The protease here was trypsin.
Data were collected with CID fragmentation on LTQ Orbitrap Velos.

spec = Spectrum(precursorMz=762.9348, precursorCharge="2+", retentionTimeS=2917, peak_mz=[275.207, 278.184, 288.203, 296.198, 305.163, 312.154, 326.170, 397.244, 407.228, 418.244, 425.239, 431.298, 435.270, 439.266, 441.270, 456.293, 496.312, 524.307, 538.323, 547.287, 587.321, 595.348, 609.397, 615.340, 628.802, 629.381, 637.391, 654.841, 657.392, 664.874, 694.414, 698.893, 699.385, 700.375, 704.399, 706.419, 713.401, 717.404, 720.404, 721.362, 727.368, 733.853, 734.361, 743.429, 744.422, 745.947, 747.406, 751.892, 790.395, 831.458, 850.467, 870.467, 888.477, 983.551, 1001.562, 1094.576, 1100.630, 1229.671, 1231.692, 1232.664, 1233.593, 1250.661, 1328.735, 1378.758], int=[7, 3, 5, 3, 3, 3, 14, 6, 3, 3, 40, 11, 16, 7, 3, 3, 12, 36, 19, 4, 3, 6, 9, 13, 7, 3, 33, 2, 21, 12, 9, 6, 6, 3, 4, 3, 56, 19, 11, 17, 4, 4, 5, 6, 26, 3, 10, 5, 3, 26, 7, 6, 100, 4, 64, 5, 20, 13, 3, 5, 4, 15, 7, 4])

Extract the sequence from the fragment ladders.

The precursor, m/z 762.9348 with charge state 2+, has neutral mass 1523.855 Da.

y ladder (C-terminus first), start = water + proton (19.018):
y2 275.207: +256.189 = a mass that would fit K + K
y? 431.298: +156.091 = perhaps R, or G + V (order unknown)
y? 657.392: +226.094 = perhaps E + P (order unknown)
y? 744.422: +87.030 = S
y? 831.458: +87.036 = S
y? 888.477: +57.019 = G
y? 1001.562: +113.085 = L/I
y? 1100.630: +99.068 = V
y? 1229.671: +129.041 = E
y? 1328.735: +99.064 = V
Delta mass, final y ion to intact peptide (MH+): 196.13 = perhaps P + V (order unknown)

b-ion series, N-terminus onward, starting at 1.007 (a proton):
b? 296.198: +295.191 = an unassigned stretch
b? 425.239: +129.041 = E
b? 524.307: +99.068 = V
b? 637.391: +113.084 = L/I
b? 694.414: +57.023 = G
b? 1094.576: +400.162 = an unassigned stretch
b? 1250.661: +156.085 = perhaps R, or G + V (order unknown)
b? 1378.758: +128.097 = K
From the final b ion to the full peptide (MH+, water subtracted): 128.09 = K

Combined: [196.13 Da]VEVLGSS[226.094 Da][156.085 Da]KK. These steps give only the mass of each gap. I and L are not distinguished.

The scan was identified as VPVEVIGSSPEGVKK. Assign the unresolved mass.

VP accounts for the 196.13 gap (calc. 196.121).
PE accounts for the 226.094 gap (calc. 226.095).
GV accounts for the 156.085 gap (calc. 156.090).
Calculated mass 1523.856 Da; observed 1523.855 Da.

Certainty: 99%
Peak identities: 275.207 is y2 | 278.184 is b3-H2O | 296.198 is b3 | 326.170 is int(PVE) | 397.244 is a4 | 407.228 is b4-H2O | 425.239 is b4 | 431.298 is y4 | 441.270 is int(VEVI) | 496.312 is a5 | 524.307 is b5 | 538.323 is int(PVEVI) | 595.348 is int(PVEVIG) | 609.397 is a6 | 615.340 is y12 2+ | 637.391 is b6 | 657.392 is y6 | 664.874 is y13 2+ | 694.414 is b7 | 704.399 is y14-H2O 2+ | 713.401 is y14 2+ | 744.422 is y7 | 831.458 is y8 | 850.467 is b9-H2O | 870.467 is y9-H2O | 888.477 is y9 | 983.551 is y10-H2O | 1001.562 is y10 | 1094.576 is b11 | 1100.630 is y11 | 1229.671 is y12 | 1250.661 is b13 | 1328.735 is y13 | 1378.758 is b14